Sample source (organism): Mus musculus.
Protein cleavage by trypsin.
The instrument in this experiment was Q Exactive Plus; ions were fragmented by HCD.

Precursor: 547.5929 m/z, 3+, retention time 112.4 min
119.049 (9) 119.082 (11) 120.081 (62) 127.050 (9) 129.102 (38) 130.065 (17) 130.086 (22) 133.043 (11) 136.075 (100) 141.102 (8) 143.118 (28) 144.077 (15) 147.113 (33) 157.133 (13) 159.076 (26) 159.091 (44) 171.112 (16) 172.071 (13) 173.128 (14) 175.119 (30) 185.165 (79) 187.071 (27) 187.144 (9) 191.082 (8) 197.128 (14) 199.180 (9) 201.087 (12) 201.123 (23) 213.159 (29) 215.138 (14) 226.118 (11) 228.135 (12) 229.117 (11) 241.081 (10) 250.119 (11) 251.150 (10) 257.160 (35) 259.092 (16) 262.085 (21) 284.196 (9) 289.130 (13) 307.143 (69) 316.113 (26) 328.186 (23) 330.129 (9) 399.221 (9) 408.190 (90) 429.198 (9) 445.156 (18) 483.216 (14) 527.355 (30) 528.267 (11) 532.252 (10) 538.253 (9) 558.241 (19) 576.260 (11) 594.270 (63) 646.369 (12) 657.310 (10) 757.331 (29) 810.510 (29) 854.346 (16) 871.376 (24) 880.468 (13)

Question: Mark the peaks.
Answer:
147.11  y1 +K
307.14  y2 +C[Carbamidomethyl]
408.19  y3 +T
594.27  y4 +W
757.33  y5 +Y
871.38  y6 +N
213.16  b2 +LV
328.19  b3 +D
399.22  b4 +A
528.27  b5 +E
657.31  b6 +E
129.10  y1-H2O
130.09  y1-NH3
289.13  y2-H2O
576.26  y4-H2O
854.35  y6-NH3
185.17  a2
159.08  internal DA-CO
187.07  internal DA
201.09  internal AE
228.14  internal LN
241.08  internal EE-H2O
259.09  internal EE
262.09  internal TC[Carbamidomethyl]
316.11  internal DAE
330.13  internal AEE
445.16  internal DAEE
133.04  imm(C(cam))
136.08  imm(Y)
159.09  imm(W)

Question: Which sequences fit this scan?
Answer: LVDAEELNYWTC[Carbamidomethyl]K
Conf.: very strong, 99%

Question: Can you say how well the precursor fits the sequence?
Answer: The calculated m/z comes out at 547.5923, for an error of +1.0 ppm.

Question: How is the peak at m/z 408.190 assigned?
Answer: The ion y3 gives the peak at m/z 408.190; it corresponds to the last 3 residues (TCK), charge 1+.

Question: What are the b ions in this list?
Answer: b2, b3, b4, b5 and b6.